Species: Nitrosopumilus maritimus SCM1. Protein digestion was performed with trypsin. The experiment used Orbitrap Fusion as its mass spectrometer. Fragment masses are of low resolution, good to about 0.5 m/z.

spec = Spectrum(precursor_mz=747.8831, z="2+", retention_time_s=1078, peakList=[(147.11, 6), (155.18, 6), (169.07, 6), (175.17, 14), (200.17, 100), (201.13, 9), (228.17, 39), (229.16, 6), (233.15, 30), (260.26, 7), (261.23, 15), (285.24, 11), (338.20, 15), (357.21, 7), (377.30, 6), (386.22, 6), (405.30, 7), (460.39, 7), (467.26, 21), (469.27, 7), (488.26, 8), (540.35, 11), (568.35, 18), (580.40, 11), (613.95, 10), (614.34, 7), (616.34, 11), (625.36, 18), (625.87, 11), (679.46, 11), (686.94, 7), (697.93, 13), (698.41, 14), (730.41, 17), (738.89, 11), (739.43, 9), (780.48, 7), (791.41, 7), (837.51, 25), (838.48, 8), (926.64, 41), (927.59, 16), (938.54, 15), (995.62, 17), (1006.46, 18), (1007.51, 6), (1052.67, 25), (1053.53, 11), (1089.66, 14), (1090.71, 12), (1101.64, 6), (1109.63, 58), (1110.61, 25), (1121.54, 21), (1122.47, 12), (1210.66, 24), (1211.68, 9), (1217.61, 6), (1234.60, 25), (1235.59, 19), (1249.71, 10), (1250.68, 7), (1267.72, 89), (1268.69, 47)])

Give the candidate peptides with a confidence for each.
NIGTGGGTGTVIEYR
Conf.: 99%

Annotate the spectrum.
175.17: y(1)+ | 338.20: y(2)+ | 467.26: y(3)+ | 580.40: y(4)+ | 679.46: y(5)+ | 780.48: y(6)+ | 837.51: y(7)+ | 938.54: y(8)+ | 995.62: y(9)+ | 1052.67: y(10)+ | 1109.63: y(11)+ | 1210.66: y(12)+ | 1267.72: y(13)+ | 228.17: b(2)+ | 285.24: b(3)+ | 386.22: b(4)+ | 1249.71: y(13)-H2O+ | 540.35: b(7)-NH3+ | 698.41: b(9)-NH3+ | 200.17: a(2)+ | 738.89: p-H2O++ | 838.48: y(7)+ M+1 | 1053.53: y(10)+ M+1 | 1110.61: y(11)+ M+1 | 1211.68: y(12)+ M+1 | 1268.69: y(13)+ M+1

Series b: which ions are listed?
b2, b3 and b4.

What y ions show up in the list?
y1, y2, y3, y4, y5, y6, y7, y8, y9, y10, y11, y12 and y13.